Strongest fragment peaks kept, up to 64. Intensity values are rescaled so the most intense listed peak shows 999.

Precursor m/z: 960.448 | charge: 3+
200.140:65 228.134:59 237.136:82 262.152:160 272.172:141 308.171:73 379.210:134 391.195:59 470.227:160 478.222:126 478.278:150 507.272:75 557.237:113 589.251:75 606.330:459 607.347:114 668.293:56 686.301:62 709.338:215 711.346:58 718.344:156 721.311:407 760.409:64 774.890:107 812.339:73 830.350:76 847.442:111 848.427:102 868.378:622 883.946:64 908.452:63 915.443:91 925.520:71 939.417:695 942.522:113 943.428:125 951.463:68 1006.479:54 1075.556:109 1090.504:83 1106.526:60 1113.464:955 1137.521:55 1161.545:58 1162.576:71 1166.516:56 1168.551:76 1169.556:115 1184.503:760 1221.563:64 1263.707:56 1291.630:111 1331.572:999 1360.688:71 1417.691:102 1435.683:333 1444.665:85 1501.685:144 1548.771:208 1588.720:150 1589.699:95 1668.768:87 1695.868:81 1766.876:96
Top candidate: VHAAVQPGSLDSESGIFAC[+71.0371]AFDQSESR
Assignment confidence: fairly confident
PTMs: propionamide on C19 | Molecular formula: C122H187N35O44S | Share of listed intensity explained: 81% | Protein: Pleiotropic regulator 1 (PLRG1, O43660) | Neutral mass: 2878.322 Da | Residues whose order the peaks leave open: V1-H2, P7-G8, L10-D11, S26-R27
Ions assigned: 262.152: y2 +SR, 391.195: y3 +E, 478.222: y4 +S, 721.311: y6 +DQ, 868.378: y7 +F, 939.417: y8 +A, 1113.464: y9 +C[+71.0371], 557.237: y9(2+), 1184.503: y10 +A, 1331.572: y11 +F, 1444.665: y12 +I, 1501.685: y13 +G, 1588.720: y14 +S, 237.136: b2 +VH, 308.171: b3 +A, 379.210: b4 +A, 478.278: b5 +V, 606.330: b6 +Q, 760.409: b8 +PG, 847.442: b9 +S, 1075.556: b11 +LD, 1162.576: b12 +S, 1291.630: b13 +E, 1435.683: b15 +SG, 718.344: b15(2+), 1548.771: b16 +I, 774.890: b16(2+), 848.427: b17(2+) +F, 1766.876: b18 +A, 883.946: b18(2+), 1006.479: b20(2+) +C[+71.0371]A, 1137.521: b22(2+) +FD, 589.251: y5-17, 942.522: b10-18, 1417.691: b15-18, 709.338: b15-18(2+), 200.140: int. VQ-28, 228.134: int. VQ, 470.227: int. PGSLD

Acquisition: Species: Homo sapiens. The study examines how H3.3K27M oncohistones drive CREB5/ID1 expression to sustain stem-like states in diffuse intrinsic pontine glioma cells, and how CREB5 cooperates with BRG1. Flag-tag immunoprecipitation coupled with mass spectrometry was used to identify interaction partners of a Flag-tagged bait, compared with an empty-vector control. The sample: material: anti-Flag immunoprecipitate from whole-cell lysate; extract: Flag affinity pull-down, SDS-PAGE gel bands. Protein digestion was performed with trypsin. Acquired on Q Exactive HF with HCD.